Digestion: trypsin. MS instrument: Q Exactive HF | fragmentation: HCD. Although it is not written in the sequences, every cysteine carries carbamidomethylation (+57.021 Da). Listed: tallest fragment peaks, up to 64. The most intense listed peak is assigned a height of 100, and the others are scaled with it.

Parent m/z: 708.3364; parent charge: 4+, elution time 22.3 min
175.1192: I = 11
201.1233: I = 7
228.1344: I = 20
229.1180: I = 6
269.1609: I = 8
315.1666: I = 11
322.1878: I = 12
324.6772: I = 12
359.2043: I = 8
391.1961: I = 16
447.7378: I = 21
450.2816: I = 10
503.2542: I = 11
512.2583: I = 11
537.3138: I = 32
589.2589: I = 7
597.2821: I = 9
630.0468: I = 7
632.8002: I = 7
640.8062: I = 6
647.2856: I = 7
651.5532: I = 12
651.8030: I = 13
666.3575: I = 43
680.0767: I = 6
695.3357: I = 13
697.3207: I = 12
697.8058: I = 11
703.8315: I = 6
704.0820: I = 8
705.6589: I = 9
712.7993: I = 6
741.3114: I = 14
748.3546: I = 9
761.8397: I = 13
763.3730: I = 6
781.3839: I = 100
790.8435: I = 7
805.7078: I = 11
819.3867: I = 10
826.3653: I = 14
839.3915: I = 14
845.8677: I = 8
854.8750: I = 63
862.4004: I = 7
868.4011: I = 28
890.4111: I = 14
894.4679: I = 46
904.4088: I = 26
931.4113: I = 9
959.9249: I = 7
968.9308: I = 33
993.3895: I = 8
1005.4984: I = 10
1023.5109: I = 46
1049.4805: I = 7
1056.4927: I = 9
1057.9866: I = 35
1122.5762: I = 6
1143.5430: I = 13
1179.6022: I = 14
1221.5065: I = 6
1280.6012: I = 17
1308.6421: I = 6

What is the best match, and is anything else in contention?
GGLSTGDKPGGEHAEEEGVEIDESKFR
Probability correct: 0.99

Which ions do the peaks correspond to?
ion	m/z
y1	175.1192
int. LS	201.1233
b3	228.1344
int. VE	229.1180
y4^2	269.1609
b4	315.1666
y2	322.1878
y5-18^2	324.6772
y6^2	391.1961
y7^2	447.7378
y3	450.2816
y8-18^2	503.2542
y8^2	512.2583
y4	537.3138
b13^2	597.2821
b14^2	632.8002
y24^4	651.5532
y24^4 iso1	651.8030
y5	666.3575
b15^2	697.3207
precursor-18^4	703.8315
precursor-17^4	704.0820
y19^3	705.6589
y20^3	748.3546
b16^2	761.8397
y6-18	763.3730
y6	781.3839
y22^3	805.7078
y14^2	819.3867
b17^2	826.3653
y23^3	839.3915
b18-18^2	845.8677
b18^2	854.8750
y24^3	868.4011
y7	894.4679
b19^2	904.4088
b20-18^2	959.9249
b20^2	968.9308
y8-18	1005.4984
y8	1023.5109
y19-17^2	1049.4805
b12	1056.4927
y19^2	1057.9866
y9	1122.5762
y10	1179.6022
y11	1308.6421